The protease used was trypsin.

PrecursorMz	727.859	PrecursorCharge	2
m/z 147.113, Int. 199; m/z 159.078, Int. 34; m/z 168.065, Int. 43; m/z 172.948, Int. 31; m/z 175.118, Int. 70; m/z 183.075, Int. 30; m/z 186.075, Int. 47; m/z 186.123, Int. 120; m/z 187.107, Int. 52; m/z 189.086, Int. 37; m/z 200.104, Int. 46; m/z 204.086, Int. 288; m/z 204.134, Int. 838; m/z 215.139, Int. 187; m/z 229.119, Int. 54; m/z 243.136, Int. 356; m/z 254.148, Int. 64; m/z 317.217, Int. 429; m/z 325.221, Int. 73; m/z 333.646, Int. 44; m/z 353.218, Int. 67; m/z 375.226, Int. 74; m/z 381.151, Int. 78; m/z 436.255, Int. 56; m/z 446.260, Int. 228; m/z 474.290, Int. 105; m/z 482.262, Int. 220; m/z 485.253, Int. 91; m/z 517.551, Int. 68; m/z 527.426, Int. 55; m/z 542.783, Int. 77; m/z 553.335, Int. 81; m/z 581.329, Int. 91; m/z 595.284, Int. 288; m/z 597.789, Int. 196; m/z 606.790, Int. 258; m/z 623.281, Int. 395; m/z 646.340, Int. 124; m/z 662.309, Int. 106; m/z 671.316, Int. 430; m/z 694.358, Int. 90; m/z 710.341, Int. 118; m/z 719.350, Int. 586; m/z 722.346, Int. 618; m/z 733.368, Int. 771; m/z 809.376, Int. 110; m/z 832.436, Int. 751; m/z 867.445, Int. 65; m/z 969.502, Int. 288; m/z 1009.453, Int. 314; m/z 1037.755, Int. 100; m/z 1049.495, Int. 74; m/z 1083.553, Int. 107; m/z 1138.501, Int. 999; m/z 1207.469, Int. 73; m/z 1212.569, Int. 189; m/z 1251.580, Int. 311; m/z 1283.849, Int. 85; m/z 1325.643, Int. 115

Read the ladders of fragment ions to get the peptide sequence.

The precursor has m/z 727.859 and charge 2+, which gives a neutral mass of 1453.703 Da.

Here is the y series, read from the C-terminus and starting from water plus a proton (19.018):
y1 147.113: +128.095 = K
y2 204.134: +57.021 = G
y3 317.217: +113.083 = L/I
y4 446.260: +129.043 = E
y6 646.340: +200.080 = maybe A + E, or C + P; order not shown
y7 733.368: +87.028 = S
y8 832.436: +99.068 = V
y9 969.502: +137.066 = H
y10 1083.553: +114.051 = N
Spacing between the final y ion and MH+: 371.16 = a gap of unknown composition

b series read N-terminus first; origin at a proton (1.007):
b2 243.136: +242.129 = maybe E + L/I, or K + N; order not shown
b(n) 623.281: +380.145 = a gap of unknown composition
b(n) 722.346: +99.065 = V
b(n) 809.376: +87.030 = S
b(n) 1009.453: +200.077 = maybe A + E, or C + P; order not shown
b(n) 1138.501: +129.048 = E
b(n) 1251.580: +113.079 = L/I
From: last b ion; to: whole peptide (MH+ - H2O); difference: 185.12 = maybe G + K; order not shown

The complement of y 1083.553 lies 129.03 from b 243.136: E

What the steps support is [gap 242.129]ENHVS[gap 200.077]ELGK; they leave the rest open. Read L as L or I.

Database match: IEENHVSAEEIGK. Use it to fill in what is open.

IE weighs 242.127, for the gap of 242.129.
AE weighs 200.080, for the gap of 200.077.
Whole peptide: calculated 1453.705 Da, measured 1453.703.

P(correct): 0.99
Peak identities: 147.113 y1 | 204.134 y2 | 317.217 y3 | 446.260 y4 | 646.340 y6 | 733.368 y7 | 832.436 y8 | 969.502 y9 | 485.253 y9 2+ | 1083.553 y10 | 1212.569 y11 | 606.790 y11 2+ | 671.316 y12 2+ | 243.136 b2 | 623.281 b5 | 722.346 b6 | 809.376 b7 | 1009.453 b9 | 1138.501 b10 | 1251.580 b11 | 186.123 y2-H2O | 187.107 y2-NH3 | 597.789 y11-H2O 2+ | 662.309 y12-H2O 2+ | 215.139 a2 | 595.284 a5 | 719.350 prec-NH3 2+ | 381.151 internal-ENH